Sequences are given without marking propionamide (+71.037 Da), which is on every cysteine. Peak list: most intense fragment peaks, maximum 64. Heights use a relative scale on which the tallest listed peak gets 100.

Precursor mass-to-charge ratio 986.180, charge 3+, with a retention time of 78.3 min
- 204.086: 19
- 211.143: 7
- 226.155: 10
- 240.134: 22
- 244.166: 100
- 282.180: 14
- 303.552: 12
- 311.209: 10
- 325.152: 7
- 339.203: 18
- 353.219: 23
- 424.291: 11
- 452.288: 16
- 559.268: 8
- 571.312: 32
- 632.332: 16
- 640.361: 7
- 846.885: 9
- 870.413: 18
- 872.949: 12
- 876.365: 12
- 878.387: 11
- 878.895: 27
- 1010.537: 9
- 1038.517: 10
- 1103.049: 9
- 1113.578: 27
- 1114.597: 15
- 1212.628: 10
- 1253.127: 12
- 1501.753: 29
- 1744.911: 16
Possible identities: {"LPAAVSTLQEMAPGTTFKPVIGDSSVDPK": "highly likely"}
PTMs: none; Elemental formula: C131H214N32O43S; Theoretical neutral mass: 2955.5263 Da; Share of listed intensity explained: 61%; Organism: Bos taurus; Observed mass: 2955.518 Da; Order not fixed by the main ion series: L1-P2, S6-T7, L8-Q9, M11-A12, P13-K18, P19-D23, S24-D27, P28-K29
Matched peaks:
- 204.086: 19 "?"
- 211.143: 7 "b2"
- 226.155: 10 "y2-18"
- 240.134: 22 "internal-PAA"
- 244.166: 100 "y2"
- 282.180: 14 "b3"
- 303.552: 12 "?"
- 311.209: 10 "?"
- 325.152: 7 "?"
- 339.203: 18 "internal-PAAV"
- 353.219: 23 "b4"
- 424.291: 11 "a5"
- 452.288: 16 "b5"
- 559.268: 8 "?"
- 571.312: 32 "?"
- 632.332: 16 "y6"
- 640.361: 7 "b7"
- 846.885: 9 "?"
- 870.413: 18 "?"
- 872.949: 12 "y17^2"
- 876.365: 12 "?"
- 878.387: 11 "?"
- 878.895: 27 "?"
- 1010.537: 9 "b10"
- 1038.517: 10 "y20^2"
- 1103.049: 9 "?"
- 1113.578: 27 "y11"
- 1114.597: 15 "?"
- 1212.628: 10 "b12"
- 1253.127: 12 "y24^2"
- 1501.753: 29 "?"
- 1744.911: 16 "y17"

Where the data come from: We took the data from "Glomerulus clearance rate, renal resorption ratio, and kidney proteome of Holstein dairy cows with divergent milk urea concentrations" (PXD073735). Material from Bos taurus was analysed. Sample details: strain: German Holstein; material: kidney cortex and medulla; medium: total mixed ration, 15% crude protein. Digested with trypsin. MS used: Q Exactive HF.